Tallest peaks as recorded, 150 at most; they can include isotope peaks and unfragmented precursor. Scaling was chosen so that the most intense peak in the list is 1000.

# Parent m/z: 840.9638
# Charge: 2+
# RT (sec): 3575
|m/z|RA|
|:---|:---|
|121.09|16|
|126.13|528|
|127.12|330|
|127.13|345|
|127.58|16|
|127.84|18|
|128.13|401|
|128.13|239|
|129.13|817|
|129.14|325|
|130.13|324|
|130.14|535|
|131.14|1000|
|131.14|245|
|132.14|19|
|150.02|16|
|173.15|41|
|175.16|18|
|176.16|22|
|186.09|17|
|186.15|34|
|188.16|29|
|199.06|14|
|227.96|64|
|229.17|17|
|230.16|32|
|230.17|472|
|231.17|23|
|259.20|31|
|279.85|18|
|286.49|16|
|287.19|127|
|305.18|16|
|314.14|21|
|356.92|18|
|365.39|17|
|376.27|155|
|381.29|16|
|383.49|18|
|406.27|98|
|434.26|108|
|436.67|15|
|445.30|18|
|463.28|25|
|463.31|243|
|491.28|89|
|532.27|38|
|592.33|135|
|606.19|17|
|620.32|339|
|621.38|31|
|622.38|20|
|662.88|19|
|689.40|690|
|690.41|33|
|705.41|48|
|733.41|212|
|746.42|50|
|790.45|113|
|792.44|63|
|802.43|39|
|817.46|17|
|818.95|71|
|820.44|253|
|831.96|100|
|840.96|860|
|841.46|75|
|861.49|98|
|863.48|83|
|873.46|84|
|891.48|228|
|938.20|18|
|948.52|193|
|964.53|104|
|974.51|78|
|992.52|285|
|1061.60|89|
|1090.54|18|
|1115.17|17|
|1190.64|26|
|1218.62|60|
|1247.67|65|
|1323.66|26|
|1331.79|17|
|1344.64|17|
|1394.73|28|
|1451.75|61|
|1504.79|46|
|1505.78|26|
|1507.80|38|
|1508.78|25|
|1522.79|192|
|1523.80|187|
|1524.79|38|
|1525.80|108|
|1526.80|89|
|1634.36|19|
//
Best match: (tmt)-GFGELSATPESK(tmt) (confident, 99%)
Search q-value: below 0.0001
Source protein: Trifunctional enzyme subunit alpha, mitochondrial (Mtpalpha, Q9V397)
Organism: Drosophila melanogaster
Fragment matches: 376.27 -> y1, 463.31 -> y2, 689.40 -> y4, 790.45 -> y5, 861.49 -> y6, 948.52 -> y7, 1061.60 -> y8, 1190.64 -> y9, 1247.67 -> y10, 1394.73 -> y11, 287.19 -> b1, 434.26 -> b2, 491.28 -> b3, 620.32 -> b4, 733.41 -> b5, 820.44 -> b6, 891.48 -> b7, 992.52 -> b8, 1218.62 -> b10, 445.30 -> y2-H2O, 802.43 -> b6-H2O, 873.46 -> b7-H2O, 974.51 -> b8-H2O, 259.20 -> a1, 406.27 -> a2, 463.28 -> a3, 592.33 -> a4, 705.41 -> a5, 792.44 -> a6, 863.48 -> a7, 964.53 -> a8, 831.96 -> prec-H2O++, 840.96 -> prec++, 314.14 -> internal PES, 230.17 -> whole tag, 126.13 -> reporter, 127.12 -> reporter, 127.13 -> reporter, 128.13 -> reporter, 128.13 -> reporter, 129.13 -> reporter, 129.14 -> reporter, 130.13 -> reporter, 130.14 -> reporter, 131.14 -> reporter, 131.14 -> reporter, 132.14 -> reporter isotope, 231.17 -> whole tag isotope, 690.41 -> y4 isotope, 841.46 -> prec++ isotope

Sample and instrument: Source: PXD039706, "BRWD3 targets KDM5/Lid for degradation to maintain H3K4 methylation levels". This sample is of Drosophila melanogaster origin. Experimental condition: material: embryos; time: 18-24 h after egg laying; extract: anti-HA immunoprecipitation; mixed conditions: BRWD3-HA IP and Oregon-R control IP, 3 replicates each. Digestion enzyme: trypsin. Measured on Orbitrap Fusion (HCD).